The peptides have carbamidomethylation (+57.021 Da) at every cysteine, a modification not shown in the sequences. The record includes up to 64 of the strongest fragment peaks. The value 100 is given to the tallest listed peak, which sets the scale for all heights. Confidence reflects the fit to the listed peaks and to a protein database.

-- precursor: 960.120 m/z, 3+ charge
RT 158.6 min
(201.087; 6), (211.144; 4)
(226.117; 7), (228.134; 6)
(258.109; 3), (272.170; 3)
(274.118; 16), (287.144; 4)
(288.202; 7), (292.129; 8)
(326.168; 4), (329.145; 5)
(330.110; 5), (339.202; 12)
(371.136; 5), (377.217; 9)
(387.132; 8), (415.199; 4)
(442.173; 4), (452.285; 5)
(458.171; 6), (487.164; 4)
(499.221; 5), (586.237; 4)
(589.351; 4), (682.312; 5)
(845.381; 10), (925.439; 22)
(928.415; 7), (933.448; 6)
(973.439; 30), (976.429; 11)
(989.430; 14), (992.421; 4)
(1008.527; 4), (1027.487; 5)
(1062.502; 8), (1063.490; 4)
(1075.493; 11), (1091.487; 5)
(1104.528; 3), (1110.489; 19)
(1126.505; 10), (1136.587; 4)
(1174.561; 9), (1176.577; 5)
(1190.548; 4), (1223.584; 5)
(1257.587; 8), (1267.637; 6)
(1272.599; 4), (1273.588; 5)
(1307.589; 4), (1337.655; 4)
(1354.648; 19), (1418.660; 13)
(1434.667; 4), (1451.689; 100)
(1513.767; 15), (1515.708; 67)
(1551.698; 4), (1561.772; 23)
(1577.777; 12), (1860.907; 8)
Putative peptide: EAM[+15.9949]GAAEQWLDVPQLIHPEEMTNPR
Certainty: highly likely
Mods: oxidation on M3
Chemical formula: C124H192N34O41S2
Calculated mass: 2877.3426 Da
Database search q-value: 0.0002
Neutral mass: 2877.338 Da
Ions assigned:
b2: 201.09
y2: 272.17
b3-H2O: 330.11
b4-H2O: 387.13
b5-H2O: 458.17
y8: 973.44
y9: 1110.49
y10: 1223.58
y22-NH3 2+: 1257.59
y13: 1561.77

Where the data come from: The sample was sourced from Schistosoma mansoni. Experimental condition: material: male posterior third (back end); time: adult, 45 days after mouse infection; sex: male. Digestion of the proteins employed trypsin.